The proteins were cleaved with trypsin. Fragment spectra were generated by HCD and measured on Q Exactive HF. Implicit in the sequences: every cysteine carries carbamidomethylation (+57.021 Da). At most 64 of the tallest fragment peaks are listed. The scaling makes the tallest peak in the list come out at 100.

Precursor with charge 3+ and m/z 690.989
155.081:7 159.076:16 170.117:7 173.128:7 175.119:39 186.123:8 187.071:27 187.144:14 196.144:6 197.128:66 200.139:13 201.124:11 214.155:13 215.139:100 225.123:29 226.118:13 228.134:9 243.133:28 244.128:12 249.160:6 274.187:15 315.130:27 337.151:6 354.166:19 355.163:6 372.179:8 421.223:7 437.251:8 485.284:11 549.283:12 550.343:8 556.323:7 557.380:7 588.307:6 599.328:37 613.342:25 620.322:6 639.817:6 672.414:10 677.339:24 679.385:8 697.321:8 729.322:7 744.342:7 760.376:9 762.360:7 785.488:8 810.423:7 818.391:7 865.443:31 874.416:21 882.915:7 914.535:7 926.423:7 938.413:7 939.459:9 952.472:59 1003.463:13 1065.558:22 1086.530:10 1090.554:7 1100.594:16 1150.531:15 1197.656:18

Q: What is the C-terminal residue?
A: Residue: arginine (R).

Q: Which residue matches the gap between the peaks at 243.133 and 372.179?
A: The two peaks differ by 129.046; this matches glutamate (E), residue mass 129.043.

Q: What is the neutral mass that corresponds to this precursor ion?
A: 2069.945 Da, found by subtracting 1.00728 from the m/z and multiplying the difference by 3.

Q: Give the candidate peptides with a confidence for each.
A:
  EIELEDKFENM[+15.9949]GAQM[+15.9949]VR (0.99)

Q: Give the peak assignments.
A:
m/z 215.139: a2
m/z 175.119: y1
m/z 225.123: b2-H2O
m/z 243.133: b2
m/z 613.342: y6-CH4SO
m/z 677.339: y6
m/z 874.416: y8-CH4SO
m/z 354.166: b3-H2O
m/z 274.187: y2
m/z 1150.531: y10-CH4SO
m/z 1003.463: y9-CH4SO
m/z 549.283: y4
m/z 485.284: y4-CH4SO
m/z 760.376: y7-CH4SO
m/z 372.179: b3
m/z 729.322: b6
m/z 938.413: y8
m/z 556.323: y5-CH4SO
m/z 421.223: y3
m/z 620.322: y5

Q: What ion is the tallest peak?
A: What appears at m/z 215.139 is a2, namely the first 2 residues (EI), charge 1+, minus CO.

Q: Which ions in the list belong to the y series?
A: y1, y2, y3, y4, y5, y6 and y8.

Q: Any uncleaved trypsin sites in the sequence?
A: It contains 1, located after K7.